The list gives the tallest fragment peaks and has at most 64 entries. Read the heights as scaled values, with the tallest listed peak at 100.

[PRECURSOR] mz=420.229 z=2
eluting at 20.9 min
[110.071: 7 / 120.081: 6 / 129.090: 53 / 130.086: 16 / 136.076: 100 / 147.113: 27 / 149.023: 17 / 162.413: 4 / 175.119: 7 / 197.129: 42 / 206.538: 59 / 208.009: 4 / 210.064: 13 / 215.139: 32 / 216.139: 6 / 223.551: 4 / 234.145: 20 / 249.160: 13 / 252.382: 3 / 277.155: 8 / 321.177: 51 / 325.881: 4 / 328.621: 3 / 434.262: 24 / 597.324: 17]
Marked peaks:
mz,ion
130.086,y1-NH3
136.076,imm(Y)
147.113,y1
215.139,a2
234.145,y2
249.160,IY-CO internal
277.155,IY internal
321.177,y3
434.262,y4
597.324,y5
Best match: EIYLSSK, probability 99%
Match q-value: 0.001
Residues the ladder does not order: E1-I2

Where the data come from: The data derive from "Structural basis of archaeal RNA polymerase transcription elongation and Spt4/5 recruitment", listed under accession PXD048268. This sample is of Pyrococcus furiosus origin. Sample details: material: His-tag affinity eluate from cell lysate; genotype: His-tagged rpoD (RNA polymerase subunit D); treatment: pulldown bait: His-tagged RNA polymerase; time: 12 hours growth; medium: half-strength SME with yeast extract, peptone, pyruvate; setting: 95 °C, anaerobic. The digestion used trypsin. The mass spectrometer used for acquisition was Q Exactive HF.